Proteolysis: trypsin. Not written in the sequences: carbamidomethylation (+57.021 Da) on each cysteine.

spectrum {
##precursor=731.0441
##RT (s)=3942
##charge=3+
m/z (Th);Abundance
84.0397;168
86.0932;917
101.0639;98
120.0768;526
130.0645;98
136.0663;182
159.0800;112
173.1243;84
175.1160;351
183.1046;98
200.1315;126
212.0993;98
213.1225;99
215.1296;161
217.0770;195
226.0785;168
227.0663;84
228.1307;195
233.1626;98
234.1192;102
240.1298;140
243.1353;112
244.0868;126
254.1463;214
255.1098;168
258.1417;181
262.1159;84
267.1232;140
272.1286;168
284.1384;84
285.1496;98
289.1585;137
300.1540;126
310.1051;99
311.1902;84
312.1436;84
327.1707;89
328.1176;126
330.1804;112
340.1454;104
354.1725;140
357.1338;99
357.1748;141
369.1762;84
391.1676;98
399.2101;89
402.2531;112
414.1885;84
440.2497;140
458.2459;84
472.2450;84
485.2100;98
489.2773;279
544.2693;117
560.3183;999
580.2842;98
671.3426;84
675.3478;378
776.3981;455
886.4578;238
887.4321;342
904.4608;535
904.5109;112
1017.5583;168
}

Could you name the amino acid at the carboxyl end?
It is arginine (R).

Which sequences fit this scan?
SGLNLEGLENFIQTDASINR (confident, 99%)

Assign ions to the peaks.
- 159.0800: int(AS)
- 175.1160: y1
- 240.1298: b3-H2O
- 243.1353: int(LE)
- 258.1417: b3
- 262.1159: int(NF)
- 272.1286: y2-NH3
- 289.1585: y2
- 300.1540: int(LEG)
- 354.1725: b4-H2O
- 357.1748: int(NLE)
- 391.1676: int(ENF)
- 402.2531: y3
- 472.2450: y4-NH3
- 489.2773: y4
- 560.3183: y5
- 671.3426: b7
- 675.3478: y6
- 776.3981: y7
- 886.4578: y8-H2O
- 887.4321: y8-NH3
- 904.4608: y8
- 1017.5583: y9

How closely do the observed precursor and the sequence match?
Theory gives m/z 731.0378; the error is then +8.6 ppm.

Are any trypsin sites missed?
No, none.

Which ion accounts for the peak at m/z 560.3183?
m/z 560.3183: y5, the last 5 residues (ASINR), charge 1+.

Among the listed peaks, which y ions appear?
y1, y2, y3, y4, y5, y6, y7, y8 and y9.